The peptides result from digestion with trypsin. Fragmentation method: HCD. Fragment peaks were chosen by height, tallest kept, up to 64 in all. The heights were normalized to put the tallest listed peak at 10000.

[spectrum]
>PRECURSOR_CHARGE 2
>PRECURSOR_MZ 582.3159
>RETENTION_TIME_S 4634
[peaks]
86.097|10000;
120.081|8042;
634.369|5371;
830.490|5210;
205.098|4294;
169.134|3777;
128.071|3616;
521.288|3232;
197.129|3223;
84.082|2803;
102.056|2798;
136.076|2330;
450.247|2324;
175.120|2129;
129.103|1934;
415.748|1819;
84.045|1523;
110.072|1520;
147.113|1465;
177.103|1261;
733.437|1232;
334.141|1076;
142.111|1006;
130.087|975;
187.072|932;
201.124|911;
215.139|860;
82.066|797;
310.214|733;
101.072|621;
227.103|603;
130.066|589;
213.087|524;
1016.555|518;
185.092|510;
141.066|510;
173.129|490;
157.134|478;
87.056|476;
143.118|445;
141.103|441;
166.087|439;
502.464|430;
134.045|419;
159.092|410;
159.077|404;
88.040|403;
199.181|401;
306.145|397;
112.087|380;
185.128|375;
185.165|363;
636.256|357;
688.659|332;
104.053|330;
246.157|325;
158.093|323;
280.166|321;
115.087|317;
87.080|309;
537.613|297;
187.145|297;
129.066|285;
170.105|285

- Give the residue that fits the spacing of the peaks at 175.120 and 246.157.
  A difference of 71.037 is observed; it matches alanine (A), residue mass 71.037.

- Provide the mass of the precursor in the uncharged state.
  Neutral mass = 2 × (m/z − 1.00728) = 1162.617 Da.

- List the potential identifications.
    FGEPVLAGFAR (very strong, 99%)

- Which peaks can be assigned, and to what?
  L/I immonium 86.10
F immonium 120.08
y6 634.37
y8 830.49
b2 205.10
int PV-CO 169.13
y5 521.29
int PV 197.13
E immonium 102.06
y4 450.25
y1 175.12
y8++ 415.75
E-H2O immonium 84.05
a2 177.10
y7 733.44
b3 334.14
int GE 187.07
int PVL 310.21
int AG-CO 101.07
int EP 227.10
y10 1016.56
int LA-CO 157.13
int GE-CO 159.08
a3 306.15
R-NH3 immonium 112.09
int LA 185.13
y2 246.16
y1-NH3 158.09
int AG 129.07

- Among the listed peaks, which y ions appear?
  y1, y2, y4, y5, y6, y7, y8 and y10.

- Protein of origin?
  Phosphoribosylformylglycinamidine synthase (PFAS, O15067), residues 396 to 406.

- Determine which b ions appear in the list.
  b2 and b3.

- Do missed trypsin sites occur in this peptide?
  Zero missed sites.